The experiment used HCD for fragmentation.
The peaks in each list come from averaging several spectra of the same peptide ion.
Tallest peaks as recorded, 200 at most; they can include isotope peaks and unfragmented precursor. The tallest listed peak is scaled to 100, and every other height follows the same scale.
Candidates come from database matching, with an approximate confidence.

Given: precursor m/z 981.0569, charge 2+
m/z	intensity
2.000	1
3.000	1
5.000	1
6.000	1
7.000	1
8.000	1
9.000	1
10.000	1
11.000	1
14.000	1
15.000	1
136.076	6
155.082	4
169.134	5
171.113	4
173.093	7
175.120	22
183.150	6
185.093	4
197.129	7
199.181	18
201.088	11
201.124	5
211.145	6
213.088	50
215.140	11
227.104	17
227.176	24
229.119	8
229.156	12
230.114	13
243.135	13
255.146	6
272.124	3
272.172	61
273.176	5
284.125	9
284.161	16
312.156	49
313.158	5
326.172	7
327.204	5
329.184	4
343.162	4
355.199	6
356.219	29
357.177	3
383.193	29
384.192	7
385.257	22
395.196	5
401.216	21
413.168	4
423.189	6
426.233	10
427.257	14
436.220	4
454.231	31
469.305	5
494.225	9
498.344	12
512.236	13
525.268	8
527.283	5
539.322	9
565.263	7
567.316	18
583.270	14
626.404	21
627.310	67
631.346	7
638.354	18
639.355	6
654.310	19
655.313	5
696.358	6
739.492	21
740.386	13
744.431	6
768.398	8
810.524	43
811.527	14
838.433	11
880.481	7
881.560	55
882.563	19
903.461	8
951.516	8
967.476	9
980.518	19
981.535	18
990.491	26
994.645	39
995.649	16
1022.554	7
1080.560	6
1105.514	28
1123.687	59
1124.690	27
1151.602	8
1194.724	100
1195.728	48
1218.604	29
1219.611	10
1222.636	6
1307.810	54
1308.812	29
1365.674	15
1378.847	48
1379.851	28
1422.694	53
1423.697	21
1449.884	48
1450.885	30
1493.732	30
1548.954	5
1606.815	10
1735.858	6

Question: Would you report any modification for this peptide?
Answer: No, none.

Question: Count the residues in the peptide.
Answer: 19 residues.

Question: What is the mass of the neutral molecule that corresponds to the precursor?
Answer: 1960.099 Da, the result of (m/z minus 1.00728) times 2.

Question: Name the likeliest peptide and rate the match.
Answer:
* AEPDVAALAELAALQLLPR (secure)

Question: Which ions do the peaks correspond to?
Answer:
171.113: VA internal
173.093: a2
175.120: y1
183.150: LP-CO internal
185.093: PD-CO internal
199.181: LL-CO internal
201.088: b2
211.145: LP internal
213.088: PD internal
215.140: EL-CO internal
227.104: EP internal
227.176: LL internal
243.135: EL internal
255.146: y2-NH3
272.172: y2
273.176: y2 isotope
312.156: PDV internal
313.158: PDV internal isotope
327.204: AALA internal
357.177: DVAA internal
383.193: PDVA internal
384.192: PDVA internal isotope
385.257: y3
413.168: b4
427.257: LAEL internal
454.231: PDVAA internal
494.225: b5-H2O
498.344: y4
512.236: b5
565.263: b6-H2O
567.316: PDVAAL internal
583.270: b6
626.404: y5
654.310: b7
655.313: b7 isotope
739.492: y6
810.524: y7
811.527: y7 isotope
838.433: b9
881.560: y8
882.563: y8 isotope
967.476: b10
994.645: y9
995.649: y9 isotope
1080.560: b11
1123.687: y10
1124.690: y10 isotope
1151.602: b12
1194.724: y11
1195.728: y11 isotope
1222.636: b13
1307.810: y12
1308.812: y12 isotope
1378.847: y13
1379.851: y13 isotope
1449.884: y14
1450.885: y14 isotope
1548.954: y15

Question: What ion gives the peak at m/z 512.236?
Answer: The annotation at m/z 512.236 is b5, which stands for the first 5 residues (AEPDV), charge 1+.